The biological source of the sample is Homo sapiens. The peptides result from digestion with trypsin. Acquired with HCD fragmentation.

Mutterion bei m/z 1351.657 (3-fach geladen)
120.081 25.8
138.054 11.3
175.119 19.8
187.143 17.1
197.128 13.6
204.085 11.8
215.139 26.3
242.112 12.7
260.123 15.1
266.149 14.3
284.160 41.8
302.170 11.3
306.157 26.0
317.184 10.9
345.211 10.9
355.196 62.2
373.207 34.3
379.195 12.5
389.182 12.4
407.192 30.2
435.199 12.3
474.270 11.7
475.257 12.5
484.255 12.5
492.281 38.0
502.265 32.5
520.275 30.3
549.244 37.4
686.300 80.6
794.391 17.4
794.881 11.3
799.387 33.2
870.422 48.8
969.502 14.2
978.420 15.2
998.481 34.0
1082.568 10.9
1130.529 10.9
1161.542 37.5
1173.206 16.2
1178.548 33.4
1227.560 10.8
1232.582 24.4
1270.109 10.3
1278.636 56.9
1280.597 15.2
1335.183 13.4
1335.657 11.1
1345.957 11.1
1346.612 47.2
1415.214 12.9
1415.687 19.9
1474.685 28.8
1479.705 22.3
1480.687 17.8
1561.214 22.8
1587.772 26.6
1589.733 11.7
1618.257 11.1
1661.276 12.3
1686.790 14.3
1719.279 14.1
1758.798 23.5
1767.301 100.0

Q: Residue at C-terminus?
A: Arginine (R).

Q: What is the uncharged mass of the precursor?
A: 4051.949 Da, found by subtracting 1.00728 from the m/z and multiplying the difference by 3.

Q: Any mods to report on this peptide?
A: Yes. Modification(s): carbamidomethylation on C12.

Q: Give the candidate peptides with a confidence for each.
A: LTSAFPDSLYEC[+57.0215]LPAKGTGSAEAVLQNAYQAIHNEMR
P(correct): 99%
Not ruled out: -

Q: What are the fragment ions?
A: imm. F = 120.081 | y1 = 175.119 | a2 = 187.143 | b2-H2O = 197.128 | b2 = 215.139 | internal-TSA-H2O = 242.112 | internal-TSA = 260.123 | b3-H2O = 284.160 | b3 = 302.170 | y2 = 306.157 | a4 = 345.211 | b4-H2O = 355.196 | b4 = 373.207 | internal-TSAF = 407.192 | y3 = 435.199 | a5 = 492.281 | b5-H2O = 502.265 | b5 = 520.275 | y4 = 549.244 | y5 = 686.300 | y13^2 = 794.391 | y6 = 799.387 | y7 = 870.422 | y8 = 998.481 | y21^2 = 1130.529 | y9 = 1161.542 | y10 = 1232.582 | y24-NH3^2 = 1270.109 | y24^2 = 1278.636 | y25^2 = 1335.183 | precursor-NH3^3 = 1345.957 | y11 = 1346.612 | y12 = 1474.685 | y27^2 = 1479.705 | y13 = 1587.772 | y30^2 = 1661.276 | y32-NH3^2 = 1758.798

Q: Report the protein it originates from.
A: A-kinase anchor protein 3 (AKAP3, O75969), residues 706 to 742.

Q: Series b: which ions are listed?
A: b2, b3, b4 and b5.